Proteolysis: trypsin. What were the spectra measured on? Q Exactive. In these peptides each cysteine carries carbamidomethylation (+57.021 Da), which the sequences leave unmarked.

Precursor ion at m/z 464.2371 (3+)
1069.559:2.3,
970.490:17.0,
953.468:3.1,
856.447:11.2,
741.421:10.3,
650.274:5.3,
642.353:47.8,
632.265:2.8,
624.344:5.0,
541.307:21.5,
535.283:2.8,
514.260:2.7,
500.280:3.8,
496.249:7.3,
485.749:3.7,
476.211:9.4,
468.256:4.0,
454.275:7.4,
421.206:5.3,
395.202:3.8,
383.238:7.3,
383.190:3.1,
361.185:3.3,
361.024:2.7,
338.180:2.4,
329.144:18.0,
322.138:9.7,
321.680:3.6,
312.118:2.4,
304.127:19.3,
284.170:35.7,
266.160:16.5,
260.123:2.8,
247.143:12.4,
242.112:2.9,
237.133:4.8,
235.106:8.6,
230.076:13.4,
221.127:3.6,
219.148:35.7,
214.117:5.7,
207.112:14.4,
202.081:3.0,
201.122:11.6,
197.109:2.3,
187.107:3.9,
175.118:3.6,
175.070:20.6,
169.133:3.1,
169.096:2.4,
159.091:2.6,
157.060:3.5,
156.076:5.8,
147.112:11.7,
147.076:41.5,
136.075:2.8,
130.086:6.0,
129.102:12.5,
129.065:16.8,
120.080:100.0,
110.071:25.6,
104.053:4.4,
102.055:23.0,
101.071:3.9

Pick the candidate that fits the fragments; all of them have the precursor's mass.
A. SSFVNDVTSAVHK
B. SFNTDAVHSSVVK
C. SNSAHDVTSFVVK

Best fit: A
Matching the b and y ions to the spectrum gives 17 for A, 2 for B and 2 for C.

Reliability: very strong, 99%
Identified fragments: 120.080 -> imm. F, 642.353 -> y6, 147.076 -> a2, 219.148 -> internal FV-CO, 284.170 -> y2, 110.071 -> imm. H, 541.307 -> y5, 175.070 -> b2, 304.127 -> b3-H2O, 329.144 -> internal VND, 970.490 -> y9, 266.160 -> y2-H2O, 207.112 -> internal SF-CO, 230.076 -> internal ND, 129.102 -> y1-H2O, 247.143 -> internal FV, 147.112 -> y1, 201.122 -> internal VT, 856.447 -> y8, 741.421 -> y7, 322.138 -> b3, 476.211 -> internal FVND, 235.106 -> internal SF, 454.275 -> y4, 383.238 -> y3, 130.086 -> y1-NH3, 214.117 -> internal VN, 650.274 -> b6, 421.206 -> b4, 624.344 -> y6-H2O, 237.133 -> internal VH, 395.202 -> internal SAVH, 485.749 -> y9^2, 321.680 -> y6^2, 157.060 -> b2-H2O, 361.185 -> internal FVN, 953.468 -> y9-NH3, 202.081 -> internal ND-CO, 242.112 -> internal TSA-H2O, 632.265 -> b6-H2O, 260.123 -> internal TSA, 535.283 -> y10^2, 1069.559 -> y10